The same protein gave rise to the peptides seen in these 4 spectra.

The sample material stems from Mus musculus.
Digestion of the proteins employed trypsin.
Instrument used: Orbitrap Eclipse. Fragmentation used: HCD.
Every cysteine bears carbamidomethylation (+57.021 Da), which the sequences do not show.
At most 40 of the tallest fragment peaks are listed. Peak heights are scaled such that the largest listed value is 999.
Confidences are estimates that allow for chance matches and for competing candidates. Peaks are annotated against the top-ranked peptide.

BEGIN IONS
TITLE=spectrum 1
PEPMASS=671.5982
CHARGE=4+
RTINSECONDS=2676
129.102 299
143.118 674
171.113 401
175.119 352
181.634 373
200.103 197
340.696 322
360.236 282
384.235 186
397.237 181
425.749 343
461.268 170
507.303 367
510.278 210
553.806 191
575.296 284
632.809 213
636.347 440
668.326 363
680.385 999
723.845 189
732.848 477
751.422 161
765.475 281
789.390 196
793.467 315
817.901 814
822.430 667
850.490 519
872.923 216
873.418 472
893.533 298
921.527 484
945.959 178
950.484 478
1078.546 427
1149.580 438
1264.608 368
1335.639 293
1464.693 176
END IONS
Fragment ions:
| m/z | ion |
|---|---|
| 143.12 | a2 |
| 171.11 | b2 |
| 175.12 | y1 |
| 200.10 | AQ internal |
| 340.70 | b7^2 |
| 360.24 | y3 |
| 384.24 | b4 |
| 397.24 | b8^2 |
| 425.75 | b9^2 |
| 461.27 | b10^2 |
| 507.30 | y4 |
| 553.81 | b12^2 |
| 575.30 | y9^2 |
| 632.81 | y10^2 |
| 636.35 | y5 |
| 668.33 | y11^2 |
| 680.39 | b7 |
| 723.85 | y12-18^2 |
| 732.85 | y12^2 |
| 765.48 | a8 |
| 789.39 | y13^2 |
| 793.47 | b8 |
| 817.90 | y14^2 |
| 822.43 | y6 |
| 850.49 | b9 |
| 872.92 | y15-18^2 |
| 873.42 | y15-17^2 |
| 893.53 | a10 |
| 921.53 | b10 |
| 945.96 | y17^2 |
| 950.48 | y7 |
| 1078.55 | y8 |
| 1149.58 | y9 |
| 1264.61 | y10 |
| 1335.64 | y11 |
| 1464.69 | y12 |
Top hit: AVGRPAQLGAQGLEADAQQWEFGKR 99%

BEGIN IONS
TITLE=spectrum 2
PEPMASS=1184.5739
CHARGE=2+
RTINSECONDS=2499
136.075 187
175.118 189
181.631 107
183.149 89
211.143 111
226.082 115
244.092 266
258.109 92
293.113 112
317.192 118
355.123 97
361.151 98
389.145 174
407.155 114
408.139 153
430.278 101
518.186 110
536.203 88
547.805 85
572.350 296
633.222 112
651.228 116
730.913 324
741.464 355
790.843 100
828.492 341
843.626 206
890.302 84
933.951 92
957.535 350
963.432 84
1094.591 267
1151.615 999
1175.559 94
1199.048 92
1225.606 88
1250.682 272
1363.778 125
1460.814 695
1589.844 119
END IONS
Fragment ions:
| m/z | ion |
|---|---|
| 136.08 | immonium Y |
| 175.12 | y1 |
| 183.15 | PL-28 internal |
| 211.14 | PL internal |
| 226.08 | b2-18 |
| 244.09 | b2 |
| 258.11 | QE internal |
| 293.11 | YE internal |
| 317.19 | y3 |
| 389.15 | b3-18 |
| 407.16 | b3 |
| 408.14 | YED internal |
| 430.28 | y4 |
| 518.19 | b4-18 |
| 536.20 | b4 |
| 547.81 | y10^2 |
| 651.23 | b5 |
| 730.91 | y14^2 |
| 741.46 | y7 |
| 828.49 | y8 |
| 957.54 | y9 |
| 1094.59 | y10 |
| 1151.62 | y11 |
| 1175.56 | precursor-18^2 |
| 1250.68 | y12 |
| 1363.78 | y13 |
| 1460.81 | y14 |
| 1589.84 | y15 |
Top hit: ENYEDQEPLVGHESPITLAAR 99%

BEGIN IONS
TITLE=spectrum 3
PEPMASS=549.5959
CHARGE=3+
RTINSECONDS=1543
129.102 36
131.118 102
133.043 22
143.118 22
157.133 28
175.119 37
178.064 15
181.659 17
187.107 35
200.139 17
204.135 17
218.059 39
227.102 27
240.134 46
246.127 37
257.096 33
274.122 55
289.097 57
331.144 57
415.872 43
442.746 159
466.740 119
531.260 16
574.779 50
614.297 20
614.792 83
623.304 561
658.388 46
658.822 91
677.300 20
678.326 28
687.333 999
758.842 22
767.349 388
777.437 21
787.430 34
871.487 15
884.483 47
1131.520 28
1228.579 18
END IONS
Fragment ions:
| m/z | ion |
|---|---|
| 133.04 | immonium C(cam) |
| 175.12 | y1 |
| 218.06 | CG internal |
| 246.13 | a2 |
| 274.12 | b2 |
| 289.10 | CGA internal |
| 331.14 | b3 |
| 466.74 | y8^2 |
| 531.26 | y9^2 |
| 574.78 | y10^2 |
| 614.30 | y11-18^2 |
| 614.79 | y11-17^2 |
| 623.30 | y11^2 |
| 658.82 | y12^2 |
| 677.30 | y6 |
| 678.33 | y13-18^2 |
| 687.33 | y13^2 |
| 758.84 | y14-17^2 |
| 767.35 | y14^2 |
| 1131.52 | y10-17 |
| 1228.58 | y11-17 |
Top hit: LCGAPSEVRECGVGR 99%

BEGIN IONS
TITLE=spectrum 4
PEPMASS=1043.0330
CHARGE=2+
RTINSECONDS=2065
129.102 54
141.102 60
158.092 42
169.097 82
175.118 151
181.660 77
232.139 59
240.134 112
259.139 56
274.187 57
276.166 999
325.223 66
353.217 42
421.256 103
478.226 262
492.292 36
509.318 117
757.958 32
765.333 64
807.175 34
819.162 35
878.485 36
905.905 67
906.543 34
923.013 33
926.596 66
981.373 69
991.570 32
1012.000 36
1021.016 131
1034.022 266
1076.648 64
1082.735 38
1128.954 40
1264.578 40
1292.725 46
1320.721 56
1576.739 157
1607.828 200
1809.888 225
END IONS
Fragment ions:
| m/z | ion |
|---|---|
| 141.10 | a2 |
| 158.09 | y1-17 |
| 169.10 | b2 |
| 175.12 | y1 |
| 240.13 | b3 |
| 259.14 | y2-17 |
| 276.17 | y2 |
| 325.22 | a4 |
| 353.22 | b4 |
| 478.23 | y4 |
| 492.29 | b5-17 |
| 509.32 | b5 |
| 765.33 | y7 |
| 991.57 | b11 |
| 1034.02 | precursor-18^2 |
| 1292.73 | a14 |
| 1320.72 | b14 |
| 1576.74 | y16 |
| 1607.83 | b17 |
| 1809.89 | b19 |
Top hit: APAIRPGGTLGLSETADSDTR 99%

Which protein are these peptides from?
182 kDa tankyrase-1-binding protein (Tnks1bp1, P58871).